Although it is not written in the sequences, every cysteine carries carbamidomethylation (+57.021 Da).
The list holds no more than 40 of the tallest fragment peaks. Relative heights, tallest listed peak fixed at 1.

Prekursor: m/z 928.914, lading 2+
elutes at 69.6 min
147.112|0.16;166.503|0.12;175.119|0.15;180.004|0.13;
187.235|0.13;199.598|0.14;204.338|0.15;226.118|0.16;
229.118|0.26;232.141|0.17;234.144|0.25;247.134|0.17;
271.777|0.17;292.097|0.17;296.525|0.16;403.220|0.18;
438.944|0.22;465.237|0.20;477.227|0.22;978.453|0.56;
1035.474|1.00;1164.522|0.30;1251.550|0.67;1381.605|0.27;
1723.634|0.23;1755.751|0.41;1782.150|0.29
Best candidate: LDFTESEGPCSSEALSK
Confidence: 99%
Elemental formula: C77H121N19O32S
Monoisotopic mass: 1855.8146 Da
Cleavages seen: 7 of 16
Source protein: Eukaryotic translation initiation factor 4 gamma 3 (Eif4g3, Q80XI3)
Position in protein: 1396-1412
Organism: Mus musculus
Order not shown by the fragments: L1-D2, F3-E5, P9-L15
Annotated peaks: 147.112 y1, 229.118 b2, 234.144 y2, 978.453 y9, 1035.474 y10, 1164.522 y11, 1251.550 y12

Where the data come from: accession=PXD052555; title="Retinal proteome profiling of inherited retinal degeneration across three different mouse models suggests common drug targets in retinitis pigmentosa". The origin of the sample is Mus musculus. Experimental condition: material: retina; genotype: Pde6b rd10 homozygous; health: retinitis pigmentosa model; time: postnatal day 38; setting: dark rearing to postnatal day 28, then cyclic light rearing for 9 days; sex: male. Proteolytic enzyme: trypsin. For these measurements the instrument was Q Exactive and fragmentation was done by HCD.